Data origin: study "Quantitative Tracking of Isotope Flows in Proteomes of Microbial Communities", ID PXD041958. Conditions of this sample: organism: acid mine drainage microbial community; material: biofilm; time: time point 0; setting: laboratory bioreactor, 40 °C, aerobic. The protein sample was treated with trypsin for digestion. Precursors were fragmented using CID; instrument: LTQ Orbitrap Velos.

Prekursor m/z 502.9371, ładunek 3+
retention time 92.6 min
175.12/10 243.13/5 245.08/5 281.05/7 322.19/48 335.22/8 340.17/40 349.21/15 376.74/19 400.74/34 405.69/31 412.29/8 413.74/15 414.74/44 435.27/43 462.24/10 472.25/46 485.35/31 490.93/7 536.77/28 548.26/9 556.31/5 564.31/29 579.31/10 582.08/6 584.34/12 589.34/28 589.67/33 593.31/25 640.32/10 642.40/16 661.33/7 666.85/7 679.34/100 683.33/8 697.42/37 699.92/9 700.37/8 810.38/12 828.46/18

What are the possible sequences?
VKLAGDLMDELFR
Probability correct: 99%
Lower-ranked matches: none close

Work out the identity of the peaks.
175.12 (y1), 243.13 (internal-EL), 245.08 (internal-DE), 322.19 (y2), 340.17 (y5²⁺), 349.21 (b7²⁺), 405.69 (y6²⁺), 412.29 (b4), 414.74 (b8²⁺), 435.27 (y3), 462.24 (y7²⁺), 472.25 (b9²⁺), 536.77 (b10²⁺), 548.26 (y9²⁺), 564.31 (y4), 584.34 (b6), 593.31 (b11²⁺), 640.32 (y11²⁺), 661.33 (y5-H2O), 666.85 (b12²⁺), 679.34 (y5), 697.42 (b7), 810.38 (y6), 828.46 (b8)

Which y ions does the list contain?
y1, y2, y3, y4, y5, y6, y7, y9 and y11.

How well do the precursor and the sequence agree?
Theoretical m/z = 502.9377, thus error = -1.1 ppm.

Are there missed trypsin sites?
missed=1; after K2.